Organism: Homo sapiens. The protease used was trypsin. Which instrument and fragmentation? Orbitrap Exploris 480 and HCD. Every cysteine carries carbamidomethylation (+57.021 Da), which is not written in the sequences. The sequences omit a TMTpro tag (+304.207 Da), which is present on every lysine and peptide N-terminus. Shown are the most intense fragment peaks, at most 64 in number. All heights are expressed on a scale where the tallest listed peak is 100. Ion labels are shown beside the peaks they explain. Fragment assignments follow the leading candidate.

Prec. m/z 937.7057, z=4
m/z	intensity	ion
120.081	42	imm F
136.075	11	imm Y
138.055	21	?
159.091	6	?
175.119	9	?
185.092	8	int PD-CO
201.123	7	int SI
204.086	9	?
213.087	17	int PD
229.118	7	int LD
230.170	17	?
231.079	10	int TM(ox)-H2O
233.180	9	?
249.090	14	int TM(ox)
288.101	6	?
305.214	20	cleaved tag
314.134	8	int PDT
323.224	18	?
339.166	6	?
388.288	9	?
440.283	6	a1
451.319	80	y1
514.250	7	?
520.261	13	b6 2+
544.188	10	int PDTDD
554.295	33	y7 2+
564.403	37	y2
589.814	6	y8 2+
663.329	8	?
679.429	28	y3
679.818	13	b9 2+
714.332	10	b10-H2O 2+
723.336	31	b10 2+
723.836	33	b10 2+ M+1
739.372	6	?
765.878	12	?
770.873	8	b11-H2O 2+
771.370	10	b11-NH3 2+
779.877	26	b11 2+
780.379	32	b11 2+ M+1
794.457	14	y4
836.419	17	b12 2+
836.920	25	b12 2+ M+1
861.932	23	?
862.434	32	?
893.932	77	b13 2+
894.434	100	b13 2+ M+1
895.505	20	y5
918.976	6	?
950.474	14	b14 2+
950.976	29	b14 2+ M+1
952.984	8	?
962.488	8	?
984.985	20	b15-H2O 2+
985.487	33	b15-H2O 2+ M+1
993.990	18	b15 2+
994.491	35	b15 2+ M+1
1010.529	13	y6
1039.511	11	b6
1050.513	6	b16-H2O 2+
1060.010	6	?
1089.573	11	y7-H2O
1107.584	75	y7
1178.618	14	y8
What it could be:
- YRGDQDATM(ox)SILDISMM(ox)TGFAPDTDDLK 55%
- YRGDQDATM(ox)SILDISM(ox)MTGFAPDTDDLK 45%
The fragments leave the site open.
Protein match: Complement C3 (C3, P01024); Position in protein: 1392-1419